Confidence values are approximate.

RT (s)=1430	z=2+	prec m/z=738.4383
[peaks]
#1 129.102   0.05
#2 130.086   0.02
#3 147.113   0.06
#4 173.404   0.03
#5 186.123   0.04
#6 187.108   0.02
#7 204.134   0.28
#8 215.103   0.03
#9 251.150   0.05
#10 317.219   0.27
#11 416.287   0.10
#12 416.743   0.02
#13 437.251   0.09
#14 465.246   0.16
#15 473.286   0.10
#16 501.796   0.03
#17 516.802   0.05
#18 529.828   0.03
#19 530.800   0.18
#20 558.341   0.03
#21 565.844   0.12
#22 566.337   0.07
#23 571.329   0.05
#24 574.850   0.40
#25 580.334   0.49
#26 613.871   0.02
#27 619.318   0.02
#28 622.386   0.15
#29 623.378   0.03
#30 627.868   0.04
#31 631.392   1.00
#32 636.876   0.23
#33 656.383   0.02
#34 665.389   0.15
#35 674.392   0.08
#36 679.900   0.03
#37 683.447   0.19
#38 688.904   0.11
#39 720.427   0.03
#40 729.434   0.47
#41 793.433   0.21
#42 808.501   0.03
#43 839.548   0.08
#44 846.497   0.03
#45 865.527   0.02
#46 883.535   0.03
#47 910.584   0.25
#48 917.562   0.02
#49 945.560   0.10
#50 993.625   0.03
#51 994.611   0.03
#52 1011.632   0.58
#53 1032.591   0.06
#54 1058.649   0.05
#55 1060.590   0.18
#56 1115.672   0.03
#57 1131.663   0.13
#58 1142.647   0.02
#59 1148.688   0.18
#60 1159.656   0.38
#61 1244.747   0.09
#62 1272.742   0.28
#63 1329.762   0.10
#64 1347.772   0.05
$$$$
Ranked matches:
* VDIHTARPGIVIGK: secure
Calculated monoisotopic mass: 1474.8620 Da
Source protein: Small ribosomal subunit protein uS3 (rpsC, A0A0D8FWT4)
Location: 65-78
Species: Ferrimicrobium acidiphilum
Residues the ladder does not order: P8-I10
Annotated peaks:
| m/z | ion |
|---|---|
| 129.102 | y1-H2O |
| 130.086 | y1-NH3 |
| 147.113 | y1 |
| 186.123 | y2-H2O |
| 187.108 | a2 |
| 204.134 | y2 |
| 215.103 | b2 |
| 251.150 | internal IH |
| 317.219 | y3 |
| 416.287 | y4 |
| 437.251 | a4 |
| 465.246 | b4 |
| 530.800 | b10 2+ |
| 565.844 | y11-H2O 2+ |
| 566.337 | y11-NH3 2+ |
| 571.329 | b11-H2O 2+ |
| 574.850 | y11 2+ |
| 580.334 | b11 2+ |
| 619.318 | b6-H2O |
| 622.386 | y12-H2O 2+ |
| 627.868 | b12-H2O 2+ |
| 631.392 | y12 2+ |
| 636.876 | b12 2+ |
| 656.383 | b13-H2O 2+ |
| 665.389 | b13 2+ |
| 679.900 | y13-H2O 2+ |
| 683.447 | y7 |
| 688.904 | y13 2+ |
| 729.434 | precursor-H2O 2+ |
| 793.433 | b7 |
| 839.548 | y8 |
| 910.584 | y9 |
| 993.625 | y10-H2O |
| 994.611 | y10-NH3 |
| 1011.632 | y10 |
| 1032.591 | a10 |
| 1060.590 | b10 |
| 1131.663 | y11-NH3 |
| 1148.688 | y11 |
| 1159.656 | b11 |
| 1244.747 | y12-NH3 |
| 1272.742 | b12 |
| 1329.762 | b13 |

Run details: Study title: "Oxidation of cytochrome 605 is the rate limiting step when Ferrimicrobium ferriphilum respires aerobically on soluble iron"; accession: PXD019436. Sample origin: Ferrimicrobium acidiphilum DSM 19497. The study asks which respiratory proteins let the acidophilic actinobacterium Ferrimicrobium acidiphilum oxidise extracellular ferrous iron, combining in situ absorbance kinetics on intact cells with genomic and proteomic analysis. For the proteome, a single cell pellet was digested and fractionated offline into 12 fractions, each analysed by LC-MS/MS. Conditions of this sample: strain: DSM 19497; material: cells. enzyme=trypsin. The fragmentation method was HCD, and the measurements were made on Orbitrap Fusion.